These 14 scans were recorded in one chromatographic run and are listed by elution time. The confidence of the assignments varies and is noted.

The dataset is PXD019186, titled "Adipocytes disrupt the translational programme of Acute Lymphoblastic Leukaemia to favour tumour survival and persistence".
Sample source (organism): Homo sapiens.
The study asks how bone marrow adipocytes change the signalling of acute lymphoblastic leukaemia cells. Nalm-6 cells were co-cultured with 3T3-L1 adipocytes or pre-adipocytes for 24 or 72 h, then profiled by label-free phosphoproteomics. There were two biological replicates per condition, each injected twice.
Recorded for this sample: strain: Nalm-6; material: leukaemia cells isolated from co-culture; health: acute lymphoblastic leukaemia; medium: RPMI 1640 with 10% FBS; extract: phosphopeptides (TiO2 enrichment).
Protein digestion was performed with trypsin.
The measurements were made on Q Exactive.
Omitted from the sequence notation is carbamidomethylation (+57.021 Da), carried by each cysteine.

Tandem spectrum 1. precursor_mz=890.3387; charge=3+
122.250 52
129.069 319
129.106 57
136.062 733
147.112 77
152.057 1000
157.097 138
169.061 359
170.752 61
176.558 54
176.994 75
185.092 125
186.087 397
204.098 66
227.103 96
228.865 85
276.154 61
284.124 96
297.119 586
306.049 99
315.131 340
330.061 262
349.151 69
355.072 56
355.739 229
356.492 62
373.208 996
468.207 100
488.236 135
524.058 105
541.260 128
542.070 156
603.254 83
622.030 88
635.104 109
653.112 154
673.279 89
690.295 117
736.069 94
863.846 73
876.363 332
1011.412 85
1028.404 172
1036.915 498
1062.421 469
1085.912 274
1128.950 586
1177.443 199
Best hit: EGQPSPADEKGNDS[+79.9663]DGEGESDDPEK
Certainty: fairly high
Modifications: phosphorylation on S14
Backbone bonds with an ion: 11 of 24
Protein's organism: Homo sapiens
Peak identities:
122.250 52 <unknown>
129.069 319 <unknown>
129.106 57 <unknown>
136.062 733 <unknown>
147.112 77 <y1>
152.057 1000 <unknown>
157.097 138 <int. PS-CO>
169.061 359 <b2-H2O>
170.752 61 <unknown>
176.558 54 <unknown>
176.994 75 <unknown>
185.092 125 <int. PS>
186.087 397 <int. GQ>
204.098 66 <unknown>
227.103 96 <int. PE>
228.865 85 <unknown>
276.154 61 <y2>
284.124 96 <int. PAD>
297.119 586 <b3-H2O>
306.049 99 <unknown>
315.131 340 <b3>
330.061 262 <unknown>
349.151 69 <unknown>
355.072 56 <unknown>
355.739 229 <unknown>
356.492 62 <unknown>
373.208 996 <y3>
468.207 100 <int. PSPAD>
488.236 135 <y4>
524.058 105 <unknown>
541.260 128 <int. PADEK>
542.070 156 <unknown>
603.254 83 <y5>
622.030 88 <unknown>
635.104 109 <unknown>
653.112 154 <unknown>
673.279 89 <y6-NH3>
690.295 117 <y6>
736.069 94 <unknown>
863.846 73 <unknown>
876.363 332 <y8>
1011.412 85 <unknown>
1028.404 172 <unknown>
1036.915 498 <y20-H3PO4^2>
1062.421 469 <y10>
1085.912 274 <y20^2>
1128.950 586 <y22-H3PO4^2>
1177.443 199 <y11>

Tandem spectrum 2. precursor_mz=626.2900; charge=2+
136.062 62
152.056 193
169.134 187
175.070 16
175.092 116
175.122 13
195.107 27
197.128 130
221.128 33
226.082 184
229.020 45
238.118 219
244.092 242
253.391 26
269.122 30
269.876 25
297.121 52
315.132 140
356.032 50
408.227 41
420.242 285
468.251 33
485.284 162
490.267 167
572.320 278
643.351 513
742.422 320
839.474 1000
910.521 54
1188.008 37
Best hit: TST[+79.9663]APAASPNVR
Certainty: low
Alternatives: TS[+79.9663]TAPAASPNVR (very low); T[+79.9663]STAPAASPNVR (very low)
Protein's organism: Homo sapiens
Peak identities, assuming the first:
136.062 62 <unknown>
152.056 193 <unknown>
169.134 187 <unknown>
175.070 16 <unknown>
175.092 116 <unknown>
175.122 13 <y1>
195.107 27 <unknown>
197.128 130 <unknown>
221.128 33 <unknown>
226.082 184 <unknown>
229.020 45 <unknown>
238.118 219 <unknown>
244.092 242 <unknown>
253.391 26 <unknown>
269.122 30 <unknown>
269.876 25 <unknown>
297.121 52 <unknown>
315.132 140 <unknown>
356.032 50 <unknown>
408.227 41 <unknown>
420.242 285 <unknown>
468.251 33 <y4-NH3>
485.284 162 <y4>
490.267 167 <unknown>
572.320 278 <y5>
643.351 513 <y6>
742.422 320 <unknown>
839.474 1000 <unknown>
910.521 54 <unknown>
1188.008 37 <unknown>

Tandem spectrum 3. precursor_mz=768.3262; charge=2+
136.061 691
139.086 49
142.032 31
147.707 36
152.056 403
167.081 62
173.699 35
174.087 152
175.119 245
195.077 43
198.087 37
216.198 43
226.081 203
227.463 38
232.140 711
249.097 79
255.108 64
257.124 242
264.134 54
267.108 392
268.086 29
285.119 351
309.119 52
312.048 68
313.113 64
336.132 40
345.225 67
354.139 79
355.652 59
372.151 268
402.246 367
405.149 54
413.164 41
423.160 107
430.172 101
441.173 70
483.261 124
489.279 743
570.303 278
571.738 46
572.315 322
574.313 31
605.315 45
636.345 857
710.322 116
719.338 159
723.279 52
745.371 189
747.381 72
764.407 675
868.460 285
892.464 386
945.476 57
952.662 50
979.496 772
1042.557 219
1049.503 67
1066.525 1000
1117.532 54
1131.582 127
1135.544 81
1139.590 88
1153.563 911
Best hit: SS[+79.9663]QSSSQQFSGIGR
Certainty: medium
Alternatives: S[+79.9663]SQSSSQQFSGIGR (very low)
Protein's organism: Homo sapiens
Peak identities, assuming the first:
136.061 691 <unknown>
139.086 49 <unknown>
142.032 31 <unknown>
147.707 36 <unknown>
152.056 403 <unknown>
167.081 62 <unknown>
173.699 35 <unknown>
174.087 152 <unknown>
175.119 245 <y1>
195.077 43 <unknown>
198.087 37 <unknown>
216.198 43 <unknown>
226.081 203 <unknown>
227.463 38 <unknown>
232.140 711 <y2>
249.097 79 <unknown>
255.108 64 <unknown>
257.124 242 <int. QQ>
264.134 54 <unknown>
267.108 392 <unknown>
268.086 29 <unknown>
285.119 351 <b3-H3PO4>
309.119 52 <unknown>
312.048 68 <unknown>
313.113 64 <unknown>
336.132 40 <unknown>
345.225 67 <y3>
354.139 79 <unknown>
355.652 59 <unknown>
372.151 268 <b4-H3PO4>
402.246 367 <y4>
405.149 54 <unknown>
413.164 41 <unknown>
423.160 107 <unknown>
430.172 101 <unknown>
441.173 70 <unknown>
483.261 124 <unknown>
489.279 743 <y5>
570.303 278 <unknown>
571.738 46 <unknown>
572.315 322 <unknown>
574.313 31 <unknown>
605.315 45 <unknown>
636.345 857 <y6>
710.322 116 <unknown>
719.338 159 <parent-H3PO4^2>
723.279 52 <unknown>
745.371 189 <unknown>
747.381 72 <y7-NH3>
764.407 675 <y7>
868.460 285 <unknown>
892.464 386 <y8>
945.476 57 <unknown>
952.662 50 <unknown>
979.496 772 <y9>
1042.557 219 <unknown>
1049.503 67 <y10-NH3>
1066.525 1000 <y10>
1117.532 54 <unknown>
1131.582 127 <unknown>
1135.544 81 <y11-H2O>
1139.590 88 <unknown>
1153.563 911 <y11>

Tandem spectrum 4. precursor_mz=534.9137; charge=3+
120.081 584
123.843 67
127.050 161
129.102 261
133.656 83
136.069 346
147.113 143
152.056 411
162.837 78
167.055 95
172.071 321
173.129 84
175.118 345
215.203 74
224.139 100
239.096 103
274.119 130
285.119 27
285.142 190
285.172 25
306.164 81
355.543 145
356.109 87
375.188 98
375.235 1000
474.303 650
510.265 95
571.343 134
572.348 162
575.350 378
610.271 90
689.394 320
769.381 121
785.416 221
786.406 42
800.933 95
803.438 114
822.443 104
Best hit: GNFNS[+79.9663]TVNNTVTVR
Certainty: low
Alternatives: GNFNST[+79.9663]VNNTVTVR (low)
Protein's organism: Homo sapiens
Peak identities, assuming the first:
120.081 584 <immonium F>
123.843 67 <unknown>
127.050 161 <unknown>
129.102 261 <unknown>
133.656 83 <unknown>
136.069 346 <unknown>
147.113 143 <unknown>
152.056 411 <unknown>
162.837 78 <unknown>
167.055 95 <unknown>
172.071 321 <b2>
173.129 84 <unknown>
175.118 345 <y1>
215.203 74 <unknown>
224.139 100 <unknown>
239.096 103 <unknown>
274.119 130 <unknown>
285.119 27 <unknown>
285.142 190 <unknown>
285.172 25 <unknown>
306.164 81 <unknown>
355.543 145 <unknown>
356.109 87 <unknown>
375.188 98 <unknown>
375.235 1000 <y3>
474.303 650 <y4>
510.265 95 <unknown>
571.343 134 <unknown>
572.348 162 <unknown>
575.350 378 <y5>
610.271 90 <unknown>
689.394 320 <y6>
769.381 121 <unknown>
785.416 221 <unknown>
786.406 42 <y7-NH3>
800.933 95 <unknown>
803.438 114 <y7>
822.443 104 <unknown>

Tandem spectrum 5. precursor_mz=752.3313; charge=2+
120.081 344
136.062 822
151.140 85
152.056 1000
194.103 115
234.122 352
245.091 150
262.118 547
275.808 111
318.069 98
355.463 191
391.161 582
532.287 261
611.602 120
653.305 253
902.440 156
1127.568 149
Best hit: NFELVDSS[+79.9663]PCKK
Certainty: low
Alternatives: NFELVDS[+79.9663]SPCKK (very low)
Protein's organism: Homo sapiens
Peak identities, assuming the first:
120.081 344 <immonium F>
136.062 822 <unknown>
151.140 85 <unknown>
152.056 1000 <unknown>
194.103 115 <unknown>
234.122 352 <a2>
245.091 150 <b2-NH3>
262.118 547 <b2>
275.808 111 <unknown>
318.069 98 <unknown>
355.463 191 <unknown>
391.161 582 <b3>
532.287 261 <y4>
611.602 120 <unknown>
653.305 253 <unknown>
902.440 156 <y8-H3PO4>
1127.568 149 <unknown>

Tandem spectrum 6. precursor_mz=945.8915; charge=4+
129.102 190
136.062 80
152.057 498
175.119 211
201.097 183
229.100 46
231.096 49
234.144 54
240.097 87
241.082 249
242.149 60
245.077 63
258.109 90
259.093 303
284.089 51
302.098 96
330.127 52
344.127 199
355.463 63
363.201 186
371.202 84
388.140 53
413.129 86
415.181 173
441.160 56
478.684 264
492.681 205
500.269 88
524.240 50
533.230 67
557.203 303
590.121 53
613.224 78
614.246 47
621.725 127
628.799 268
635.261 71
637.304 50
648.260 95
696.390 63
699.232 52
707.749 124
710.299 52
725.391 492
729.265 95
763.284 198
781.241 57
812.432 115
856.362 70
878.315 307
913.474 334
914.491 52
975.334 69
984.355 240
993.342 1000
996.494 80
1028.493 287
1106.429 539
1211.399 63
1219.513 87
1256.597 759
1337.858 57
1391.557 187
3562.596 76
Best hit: IKEEPVS[+79.9663]EEGEEDEEQEAEEEPMDTSPSGLHSK
Certainty: fairly high
Modifications: phosphorylation on S7
Backbone bonds with an ion: 9 of 32
Protein's organism: Homo sapiens
Peak identities:
129.102 190 <y1-H2O>
136.062 80 <unknown>
152.057 498 <unknown>
175.119 211 <unknown>
201.097 183 <unknown>
229.100 46 <unknown>
231.096 49 <unknown>
234.144 54 <y2>
240.097 87 <unknown>
241.082 249 <unknown>
242.149 60 <unknown>
245.077 63 <unknown>
258.109 90 <unknown>
259.093 303 <unknown>
284.089 51 <unknown>
302.098 96 <unknown>
330.127 52 <int. EAE>
344.127 199 <int. PMD>
355.463 63 <unknown>
363.201 186 <y7^2>
371.202 84 <y3>
388.140 53 <unknown>
413.129 86 <unknown>
415.181 173 <unknown>
441.160 56 <unknown>
478.684 264 <unknown>
492.681 205 <unknown>
500.269 88 <b4>
524.240 50 <unknown>
533.230 67 <unknown>
557.203 303 <unknown>
590.121 53 <unknown>
613.224 78 <unknown>
614.246 47 <unknown>
621.725 127 <unknown>
628.799 268 <y12^2>
635.261 71 <unknown>
637.304 50 <unknown>
648.260 95 <unknown>
696.390 63 <b6>
699.232 52 <unknown>
707.749 124 <unknown>
710.299 52 <unknown>
725.391 492 <y7>
729.265 95 <unknown>
763.284 198 <unknown>
781.241 57 <unknown>
812.432 115 <y8>
856.362 70 <b15-H3PO4^2>
878.315 307 <unknown>
913.474 334 <y9>
914.491 52 <unknown>
975.334 69 <unknown>
984.355 240 <unknown>
993.342 1000 <unknown>
996.494 80 <unknown>
1028.493 287 <y10>
1106.429 539 <unknown>
1211.399 63 <unknown>
1219.513 87 <unknown>
1256.597 759 <y12>
1337.858 57 <unknown>
1391.557 187 <unknown>
3562.596 76 <unknown>

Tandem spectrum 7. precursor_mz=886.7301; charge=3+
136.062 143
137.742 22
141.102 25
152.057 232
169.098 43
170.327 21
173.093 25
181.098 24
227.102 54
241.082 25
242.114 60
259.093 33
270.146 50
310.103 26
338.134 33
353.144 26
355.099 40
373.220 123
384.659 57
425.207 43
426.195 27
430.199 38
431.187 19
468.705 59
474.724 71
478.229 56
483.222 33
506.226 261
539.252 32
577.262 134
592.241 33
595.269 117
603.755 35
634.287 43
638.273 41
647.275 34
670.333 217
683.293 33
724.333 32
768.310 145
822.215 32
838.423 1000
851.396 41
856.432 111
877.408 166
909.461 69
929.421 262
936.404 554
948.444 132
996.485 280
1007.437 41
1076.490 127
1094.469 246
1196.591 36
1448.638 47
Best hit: EPEPAAGPQAEESATVSAPAPMS[+79.9663]PTR
Certainty: fairly high
Modifications: phosphorylation on S23
Backbone bonds with an ion: 9 of 25
Protein's organism: Homo sapiens
Peak identities:
136.062 143 <unknown>
137.742 22 <unknown>
141.102 25 <int. PA-CO>
152.057 232 <unknown>
169.098 43 <int. PA>
170.327 21 <unknown>
173.093 25 <int. AT>
181.098 24 <unknown>
227.102 54 <b2>
241.082 25 <int. EE-H2O>
242.114 60 <unknown>
259.093 33 <int. EE>
270.146 50 <unknown>
310.103 26 <unknown>
338.134 33 <b3-H2O>
353.144 26 <unknown>
355.099 40 <unknown>
373.220 123 <y3>
384.659 57 <y6^2>
425.207 43 <unknown>
426.195 27 <int. PQAE>
430.199 38 <unknown>
431.187 19 <unknown>
468.705 59 <y8^2>
474.724 71 <unknown>
478.229 56 <unknown>
483.222 33 <unknown>
506.226 261 <b5-H2O>
539.252 32 <unknown>
577.262 134 <b6-H2O>
592.241 33 <unknown>
595.269 117 <b6>
603.755 35 <unknown>
634.287 43 <b7-H2O>
638.273 41 <unknown>
647.275 34 <unknown>
670.333 217 <y6-H3PO4>
683.293 33 <unknown>
724.333 32 <unknown>
768.310 145 <y6>
822.215 32 <unknown>
838.423 1000 <y8-H3PO4>
851.396 41 <unknown>
856.432 111 <unknown>
877.408 166 <b9>
909.461 69 <y9-H3PO4>
929.421 262 <unknown>
936.404 554 <y8>
948.444 132 <b10>
996.485 280 <y10-H3PO4>
1007.437 41 <y9>
1076.490 127 <unknown>
1094.469 246 <y10>
1196.591 36 <unknown>
1448.638 47 <unknown>

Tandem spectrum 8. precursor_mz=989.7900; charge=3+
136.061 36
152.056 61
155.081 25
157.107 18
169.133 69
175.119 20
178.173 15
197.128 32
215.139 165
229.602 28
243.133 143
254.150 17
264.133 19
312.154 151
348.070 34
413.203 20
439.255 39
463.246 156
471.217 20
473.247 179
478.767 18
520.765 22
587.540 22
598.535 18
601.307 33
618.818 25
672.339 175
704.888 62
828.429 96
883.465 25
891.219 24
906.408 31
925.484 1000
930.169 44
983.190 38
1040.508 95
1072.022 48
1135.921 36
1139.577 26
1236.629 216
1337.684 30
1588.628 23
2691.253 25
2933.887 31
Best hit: ELLTSDS[+79.9663]PPHNDIMTPVDPGVAQPNSR
Certainty: medium
Alternatives: ELLTS[+79.9663]DSPPHNDIMTPVDPGVAQPNSR (very low); ELLT[+79.9663]SDSPPHNDIMTPVDPGVAQPNSR (very low)
Protein's organism: Homo sapiens
Peak identities, assuming the first:
136.061 36 <unknown>
152.056 61 <unknown>
155.081 25 <int. PG>
157.107 18 <y1-H2O>
169.133 69 <int. PV-CO>
175.119 20 <y1>
178.173 15 <unknown>
197.128 32 <int. PV>
215.139 165 <a2>
229.602 28 <unknown>
243.133 143 <b2>
254.150 17 <int. PGV>
264.133 19 <unknown>
312.154 151 <int. PVD>
348.070 34 <unknown>
413.203 20 <int. TPVD>
439.255 39 <b4-H2O>
463.246 156 <y9^2>
471.217 20 <unknown>
473.247 179 <y4>
478.767 18 <unknown>
520.765 22 <y10^2>
587.540 22 <unknown>
598.535 18 <unknown>
601.307 33 <y5>
618.818 25 <y12^2>
672.339 175 <y6>
704.888 62 <unknown>
828.429 96 <y8>
883.465 25 <unknown>
891.219 24 <unknown>
906.408 31 <unknown>
925.484 1000 <y9>
930.169 44 <unknown>
983.190 38 <unknown>
1040.508 95 <y10>
1072.022 48 <unknown>
1135.921 36 <unknown>
1139.577 26 <y11>
1236.629 216 <y12>
1337.684 30 <y13>
1588.628 23 <unknown>
2691.253 25 <unknown>
2933.887 31 <unknown>

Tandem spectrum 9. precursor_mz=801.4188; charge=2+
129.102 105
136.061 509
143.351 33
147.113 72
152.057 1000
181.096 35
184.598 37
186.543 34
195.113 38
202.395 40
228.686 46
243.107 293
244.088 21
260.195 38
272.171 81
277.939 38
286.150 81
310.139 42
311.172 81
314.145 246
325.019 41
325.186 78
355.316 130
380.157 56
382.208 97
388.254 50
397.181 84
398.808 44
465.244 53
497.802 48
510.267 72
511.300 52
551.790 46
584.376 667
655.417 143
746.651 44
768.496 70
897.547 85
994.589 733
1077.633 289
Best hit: AGNALT[+79.9663]PELAPVQIK
Certainty: high
Modifications: phosphorylation on T6
Backbone bonds with an ion: 10 of 14
Protein's organism: Homo sapiens
Peak identities:
129.102 105 <y1-H2O>
136.061 509 <unknown>
143.351 33 <unknown>
147.113 72 <y1>
152.057 1000 <unknown>
181.096 35 <unknown>
184.598 37 <unknown>
186.543 34 <unknown>
195.113 38 <unknown>
202.395 40 <unknown>
228.686 46 <unknown>
243.107 293 <b3>
244.088 21 <unknown>
260.195 38 <y2>
272.171 81 <unknown>
277.939 38 <unknown>
286.150 81 <a4>
310.139 42 <unknown>
311.172 81 <unknown>
314.145 246 <b4>
325.019 41 <unknown>
325.186 78 <int. PVQ>
355.316 130 <unknown>
380.157 56 <unknown>
382.208 97 <unknown>
388.254 50 <y3>
397.181 84 <unknown>
398.808 44 <unknown>
465.244 53 <unknown>
497.802 48 <y9^2>
510.267 72 <b6-H3PO4>
511.300 52 <unknown>
551.790 46 <unknown>
584.376 667 <y5>
655.417 143 <y6>
746.651 44 <unknown>
768.496 70 <y7>
897.547 85 <y8>
994.589 733 <y9>
1077.633 289 <y10-H3PO4>

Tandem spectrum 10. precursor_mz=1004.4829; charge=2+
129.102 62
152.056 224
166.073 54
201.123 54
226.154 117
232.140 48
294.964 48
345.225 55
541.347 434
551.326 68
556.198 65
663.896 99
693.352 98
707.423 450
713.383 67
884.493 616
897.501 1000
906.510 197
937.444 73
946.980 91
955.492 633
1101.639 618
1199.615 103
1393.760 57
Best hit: DLSTS[+79.9663]PKPSPIPS[+79.9663]PVLGR
Certainty: low
Alternatives: DLS[+79.9663]TSPKPSPIPS[+79.9663]PVLGR (very low); DLST[+79.9663]SPKPSPIPS[+79.9663]PVLGR (very low)
Protein's organism: Homo sapiens
Peak identities, assuming the first:
129.102 62 <unknown>
152.056 224 <unknown>
166.073 54 <unknown>
201.123 54 <a2>
226.154 117 <int. PK>
232.140 48 <y2>
294.964 48 <unknown>
345.225 55 <y3>
541.347 434 <y5>
551.326 68 <y11-H3PO4^2>
556.198 65 <unknown>
663.896 99 <y13-H3PO4^2>
693.352 98 <unknown>
707.423 450 <y7-H3PO4>
713.383 67 <unknown>
884.493 616 <unknown>
897.501 1000 <unknown>
906.510 197 <unknown>
937.444 73 <unknown>
946.980 91 <y17^2>
955.492 633 <parent-H3PO4^2>
1101.639 618 <y11-H3PO4>
1199.615 103 <y11>
1393.760 57 <unknown>

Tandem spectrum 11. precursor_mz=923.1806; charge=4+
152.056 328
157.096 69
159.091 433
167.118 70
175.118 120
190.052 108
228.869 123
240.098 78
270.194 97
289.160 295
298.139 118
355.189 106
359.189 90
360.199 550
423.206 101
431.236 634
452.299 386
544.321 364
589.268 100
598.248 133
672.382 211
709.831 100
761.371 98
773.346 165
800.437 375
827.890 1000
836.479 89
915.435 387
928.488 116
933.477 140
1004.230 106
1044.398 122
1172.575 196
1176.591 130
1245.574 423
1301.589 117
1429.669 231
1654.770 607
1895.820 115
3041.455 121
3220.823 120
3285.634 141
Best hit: RLS[+79.9663]LPNTAWGSPSPEAAGYPGAGAEDEQQQLAANR
Certainty: fairly high
Modifications: phosphorylation on S3
Backbone bonds with an ion: 14 of 34
Protein's organism: Homo sapiens
Peak identities:
152.056 328 <unknown>
157.096 69 <unknown>
159.091 433 <immonium W>
167.118 70 <unknown>
175.118 120 <y1>
190.052 108 <unknown>
228.869 123 <unknown>
240.098 78 <unknown>
270.194 97 <b2>
289.160 295 <y2>
298.139 118 <int. PEA>
355.189 106 <unknown>
359.189 90 <unknown>
360.199 550 <y3>
423.206 101 <b7-NH3^2>
431.236 634 <y4>
452.299 386 <b4-H3PO4>
544.321 364 <y5>
589.268 100 <unknown>
598.248 133 <unknown>
672.382 211 <y6>
709.831 100 <unknown>
761.371 98 <b6>
773.346 165 <unknown>
800.437 375 <y7>
827.890 1000 <y16^2>
836.479 89 <unknown>
915.435 387 <b8-H2O>
928.488 116 <y8>
933.477 140 <unknown>
1004.230 106 <unknown>
1044.398 122 <unknown>
1172.575 196 <y10>
1176.591 130 <unknown>
1245.574 423 <b11-H2O>
1301.589 117 <y11>
1429.669 231 <y13>
1654.770 607 <y16>
1895.820 115 <unknown>
3041.455 121 <unknown>
3220.823 120 <unknown>
3285.634 141 <unknown>

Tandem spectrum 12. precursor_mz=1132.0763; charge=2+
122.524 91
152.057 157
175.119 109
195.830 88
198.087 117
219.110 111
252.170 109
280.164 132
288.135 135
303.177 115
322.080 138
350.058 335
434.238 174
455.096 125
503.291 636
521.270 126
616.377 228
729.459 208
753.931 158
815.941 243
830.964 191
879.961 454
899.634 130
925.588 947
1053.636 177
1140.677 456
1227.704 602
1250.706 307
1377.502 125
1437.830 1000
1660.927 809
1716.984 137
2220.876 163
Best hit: FAQSAPGS[+79.9663]PLSSQPVLITVQR
Certainty: high
Modifications: phosphorylation on S8
Backbone bonds with an ion: 12 of 20
Protein's organism: Homo sapiens
Peak identities:
122.524 91 <unknown>
152.057 157 <unknown>
175.119 109 <y1>
195.830 88 <unknown>
198.087 117 <unknown>
219.110 111 <b2>
252.170 109 <unknown>
280.164 132 <unknown>
288.135 135 <unknown>
303.177 115 <y2>
322.080 138 <int. PGS[+79.9663]>
350.058 335 <unknown>
434.238 174 <unknown>
455.096 125 <unknown>
503.291 636 <y4>
521.270 126 <unknown>
616.377 228 <y5>
729.459 208 <y6>
753.931 158 <y14-H3PO4^2>
815.941 243 <unknown>
830.964 191 <y16-H3PO4^2>
879.961 454 <y16^2>
899.634 130 <unknown>
925.588 947 <y8>
1053.636 177 <y9>
1140.677 456 <y10>
1227.704 602 <y11>
1250.706 307 <unknown>
1377.502 125 <unknown>
1437.830 1000 <y13>
1660.927 809 <y16-H3PO4>
1716.984 137 <unknown>
2220.876 163 <unknown>

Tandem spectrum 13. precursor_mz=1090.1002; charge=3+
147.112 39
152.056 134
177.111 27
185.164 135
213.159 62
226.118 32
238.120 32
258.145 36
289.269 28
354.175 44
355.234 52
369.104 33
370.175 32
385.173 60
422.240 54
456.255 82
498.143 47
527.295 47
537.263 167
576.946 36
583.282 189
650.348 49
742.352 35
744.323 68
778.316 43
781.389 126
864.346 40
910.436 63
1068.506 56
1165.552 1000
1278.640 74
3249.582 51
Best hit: VLS[+79.9663]GNCNHQEGTSS[+79.9663]DDELPSAEMIDFQK
Certainty: very low
Alternatives: VLS[+79.9663]GNCNHQEGTS[+79.9663]SDDELPSAEMIDFQK (very low); VLSGNCNHQEGTS[+79.9663]S[+79.9663]DDELPSAEMIDFQK (very low); VLS[+79.9663]GNCNHQEGT[+79.9663]SSDDELPSAEMIDFQK (very low)
Peak identities, assuming the first:
147.112 39 <y1>
152.056 134 <unknown>
177.111 27 <unknown>
185.164 135 <a2>
213.159 62 <b2>
226.118 32 <unknown>
238.120 32 <unknown>
258.145 36 <y2-NH3>
289.269 28 <unknown>
354.175 44 <unknown>
355.234 52 <unknown>
369.104 33 <unknown>
370.175 32 <unknown>
385.173 60 <int. PSAE>
422.240 54 <y3>
456.255 82 <unknown>
498.143 47 <unknown>
527.295 47 <unknown>
537.263 167 <y4>
576.946 36 <unknown>
583.282 189 <y10^2>
650.348 49 <y5>
742.352 35 <unknown>
744.323 68 <unknown>
778.316 43 <unknown>
781.389 126 <y6>
864.346 40 <unknown>
910.436 63 <y7>
1068.506 56 <y9>
1165.552 1000 <y10>
1278.640 74 <y11>
3249.582 51 <unknown>

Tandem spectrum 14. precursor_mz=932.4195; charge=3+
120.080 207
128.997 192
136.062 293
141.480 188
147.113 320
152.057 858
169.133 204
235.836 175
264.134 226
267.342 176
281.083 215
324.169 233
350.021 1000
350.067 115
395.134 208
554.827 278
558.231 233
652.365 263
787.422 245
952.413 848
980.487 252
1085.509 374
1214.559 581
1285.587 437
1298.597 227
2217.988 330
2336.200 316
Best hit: VPS[+79.9663]PPPPAEMSSGPVAESWCYTQIK
Certainty: medium
Peak identities:
120.080 207 <unknown>
128.997 192 <unknown>
136.062 293 <unknown>
141.480 188 <unknown>
147.113 320 <y1>
152.057 858 <unknown>
169.133 204 <a2>
235.836 175 <unknown>
264.134 226 <unknown>
267.342 176 <unknown>
281.083 215 <unknown>
324.169 233 <unknown>
350.021 1000 <unknown>
350.067 115 <unknown>
395.134 208 <unknown>
554.827 278 <unknown>
558.231 233 <b5>
652.365 263 <y5>
787.422 245 <unknown>
952.413 848 <b9>
980.487 252 <unknown>
1085.509 374 <y8>
1214.559 581 <y9>
1285.587 437 <y10>
1298.597 227 <unknown>
2217.988 330 <unknown>
2336.200 316 <unknown>